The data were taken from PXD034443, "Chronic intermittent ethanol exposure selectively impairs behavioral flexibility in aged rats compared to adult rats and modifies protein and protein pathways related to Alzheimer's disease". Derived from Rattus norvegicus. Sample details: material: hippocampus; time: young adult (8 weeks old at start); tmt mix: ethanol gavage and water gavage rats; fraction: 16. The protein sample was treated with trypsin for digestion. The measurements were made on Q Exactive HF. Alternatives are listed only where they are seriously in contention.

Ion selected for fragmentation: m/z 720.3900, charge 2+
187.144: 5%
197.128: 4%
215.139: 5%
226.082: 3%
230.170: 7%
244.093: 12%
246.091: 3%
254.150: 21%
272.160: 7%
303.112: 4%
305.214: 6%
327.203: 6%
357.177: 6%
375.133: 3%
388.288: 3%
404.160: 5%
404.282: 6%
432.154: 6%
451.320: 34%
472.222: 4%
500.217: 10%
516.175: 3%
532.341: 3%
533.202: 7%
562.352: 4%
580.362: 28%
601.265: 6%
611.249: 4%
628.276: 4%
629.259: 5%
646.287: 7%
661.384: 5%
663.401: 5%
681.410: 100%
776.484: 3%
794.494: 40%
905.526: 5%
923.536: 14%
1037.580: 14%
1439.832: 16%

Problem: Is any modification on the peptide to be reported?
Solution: Yes, as follows: a TMTpro tag on K10.

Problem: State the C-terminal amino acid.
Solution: Lysine (K).

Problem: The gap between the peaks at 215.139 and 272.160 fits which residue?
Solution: The residue mass of glycine (G) is 57.021, which matches the gap of 57.021.

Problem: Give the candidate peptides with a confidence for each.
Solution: {"LTGMNEITEK(tmtpro)": 0.99}

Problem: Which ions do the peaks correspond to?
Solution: y3 at 681.410, y4 at 794.494, y1 at 451.320, y2 at 580.362, b3-H2O at 254.150, y6 at 1037.580, y5 at 923.536, int NE at 244.093, b5-NH3 at 500.217, b6 at 646.287, b3 at 272.160, cleaved tag at 305.214, int NEI at 357.177, int GMNE at 432.154, b2 at 215.139, b6-NH3 at 629.259, a2 at 187.144, int TGMN at 404.160, y3-H2O at 663.401, y5-H2O at 905.526, b2-H2O at 197.128, int GMN at 303.112, y2-H2O at 562.352, b6-H2O at 628.276, int MNE at 375.133, y4-H2O at 776.484, int MN at 246.091, int NE-H2O at 226.082